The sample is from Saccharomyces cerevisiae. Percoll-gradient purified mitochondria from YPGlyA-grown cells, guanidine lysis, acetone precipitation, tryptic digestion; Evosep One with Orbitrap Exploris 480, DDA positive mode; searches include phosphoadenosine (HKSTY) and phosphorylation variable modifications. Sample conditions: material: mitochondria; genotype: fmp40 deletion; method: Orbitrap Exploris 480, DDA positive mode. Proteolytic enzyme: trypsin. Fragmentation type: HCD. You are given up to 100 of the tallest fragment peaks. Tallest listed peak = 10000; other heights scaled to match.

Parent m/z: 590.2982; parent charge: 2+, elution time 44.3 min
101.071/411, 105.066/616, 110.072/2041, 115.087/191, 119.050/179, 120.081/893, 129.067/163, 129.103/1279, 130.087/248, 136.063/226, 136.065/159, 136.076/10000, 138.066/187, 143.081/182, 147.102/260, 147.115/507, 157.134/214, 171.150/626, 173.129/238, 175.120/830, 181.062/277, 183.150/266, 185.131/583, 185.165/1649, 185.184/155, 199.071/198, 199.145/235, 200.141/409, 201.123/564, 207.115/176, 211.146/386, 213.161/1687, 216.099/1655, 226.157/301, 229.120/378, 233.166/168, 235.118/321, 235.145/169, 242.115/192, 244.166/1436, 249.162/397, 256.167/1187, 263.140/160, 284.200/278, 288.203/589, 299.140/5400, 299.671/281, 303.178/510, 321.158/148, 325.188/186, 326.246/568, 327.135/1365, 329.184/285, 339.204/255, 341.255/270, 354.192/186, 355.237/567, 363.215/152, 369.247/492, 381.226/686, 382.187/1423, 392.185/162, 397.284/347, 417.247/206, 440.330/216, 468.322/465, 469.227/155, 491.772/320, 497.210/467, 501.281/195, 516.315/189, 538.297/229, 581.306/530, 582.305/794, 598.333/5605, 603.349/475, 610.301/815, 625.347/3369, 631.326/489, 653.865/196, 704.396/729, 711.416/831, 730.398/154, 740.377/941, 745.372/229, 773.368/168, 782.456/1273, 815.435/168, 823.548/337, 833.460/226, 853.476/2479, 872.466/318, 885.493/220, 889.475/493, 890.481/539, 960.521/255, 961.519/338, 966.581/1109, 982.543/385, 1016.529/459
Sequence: YYLDPFHPK [confident]
Chemical formula: C59H78N12O14
Calculated monoisotopic mass: 1178.5760 Da
Explained intensity: 42%
Bond coverage: 7 of 8
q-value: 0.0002
From protein: Large ribosomal subunit protein bL27m (MRP7, P12687)
Taxon: Saccharomyces cerevisiae
Precursor neutral mass: 1178.582 Da
Residues the ladder does not order: P5-F6
Labelled peaks: 110.072 (imm. H), 120.081 (imm. F), 129.103 (y1-H2O), 130.087 (y1-NH3), 136.076 (imm. Y), 147.115 (y1), 226.157 (y2-H2O), 244.166 (y2), 299.140 (a2), 327.135 (b2), 363.215 (y3-H2O), 381.226 (y3), 382.187 (int PFH), 392.185 (int YLD), 625.347 (y5), 740.377 (y6), 1016.529 (y8)
Probable co-eluting peptide: LVLAAIPPTQR (2+), giving 175.120 (y1), 213.161 (b2), 303.178 (y2), 326.246 (b3), 397.284 (b4), 468.322 (b5), 501.281 (y4), 598.333 (y5), 711.416 (y6), 782.456 (y7), 966.581 (y9)